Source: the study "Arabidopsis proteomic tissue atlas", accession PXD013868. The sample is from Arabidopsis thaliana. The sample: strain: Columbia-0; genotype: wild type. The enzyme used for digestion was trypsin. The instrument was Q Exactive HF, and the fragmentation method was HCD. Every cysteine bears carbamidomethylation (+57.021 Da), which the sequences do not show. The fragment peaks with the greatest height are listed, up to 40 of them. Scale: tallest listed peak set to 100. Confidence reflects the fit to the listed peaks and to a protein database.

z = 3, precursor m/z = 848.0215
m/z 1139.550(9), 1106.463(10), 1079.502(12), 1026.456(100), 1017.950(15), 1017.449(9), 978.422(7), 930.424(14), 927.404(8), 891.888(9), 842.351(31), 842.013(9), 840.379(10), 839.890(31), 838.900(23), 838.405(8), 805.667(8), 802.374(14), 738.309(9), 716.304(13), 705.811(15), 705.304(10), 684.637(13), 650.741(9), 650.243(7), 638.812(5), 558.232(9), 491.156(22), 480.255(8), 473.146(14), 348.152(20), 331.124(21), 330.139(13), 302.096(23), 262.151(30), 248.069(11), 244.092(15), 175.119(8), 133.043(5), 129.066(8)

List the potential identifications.
AGDSCPTAVHDFCGHQTYFESR (99%)

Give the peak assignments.
129.066: b2+; 133.043: imm. C(cam); 175.119: y1+; 244.092: b3+; 248.069: internal-SC; 262.151: y2+; 331.124: b4+; 473.146: b5-H2O+; 491.156: b5+; 716.304: y11++; 802.374: y6+; 842.013: precursor-H2O+++; 842.351: y13++; 891.888: y14++; 927.404: y15++; 930.424: y7+; 1017.449: y17-H2O++; 1017.950: y17-NH3++; 1026.456: y17++; 1106.463: y18++

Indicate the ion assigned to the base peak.
The ion y17++ gives the peak at m/z 1026.456; it corresponds to the last 17 residues (PTAVHDFCGHQTYFESR), charge 2+.

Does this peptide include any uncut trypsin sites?
It has none.

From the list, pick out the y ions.
y1, y2, y6, y7, y11, y13, y14, y15, y17 and y18.

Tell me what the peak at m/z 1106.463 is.
The m/z 1106.463 peak is y18++, meaning the last 18 residues (CPTAVHDFCGHQTYFESR), charge 2+.